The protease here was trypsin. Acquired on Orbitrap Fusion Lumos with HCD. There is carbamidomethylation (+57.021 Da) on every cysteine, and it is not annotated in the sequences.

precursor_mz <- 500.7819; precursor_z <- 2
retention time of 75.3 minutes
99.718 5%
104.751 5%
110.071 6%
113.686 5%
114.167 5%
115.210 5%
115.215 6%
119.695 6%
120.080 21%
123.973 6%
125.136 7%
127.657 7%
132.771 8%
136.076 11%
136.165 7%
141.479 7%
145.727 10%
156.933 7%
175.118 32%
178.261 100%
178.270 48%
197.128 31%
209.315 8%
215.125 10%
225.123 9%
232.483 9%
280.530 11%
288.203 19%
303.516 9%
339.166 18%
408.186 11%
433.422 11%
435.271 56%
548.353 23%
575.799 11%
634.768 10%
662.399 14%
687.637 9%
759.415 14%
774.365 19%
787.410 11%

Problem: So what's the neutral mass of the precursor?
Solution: A neutral mass of 999.549 Da follows from (m/z − 1.00728) × 2.

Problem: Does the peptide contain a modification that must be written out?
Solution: Yes. Present: cyclisation to pyroglutamate on the N-terminus.

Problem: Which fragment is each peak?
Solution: F immonium = 120.080, y1 = 175.118, a2 = 197.128, b2 = 225.123, y2 = 288.203, b3 = 339.166, y3 = 435.271, y4 = 548.353, y5 = 662.399, y6-NH3 = 759.415

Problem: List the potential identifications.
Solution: [Gln->pyro-Glu]-QINNIFLR
Est. probability: 99%
Lower-ranked matches: none in contention

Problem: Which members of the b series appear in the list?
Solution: b2 and b3.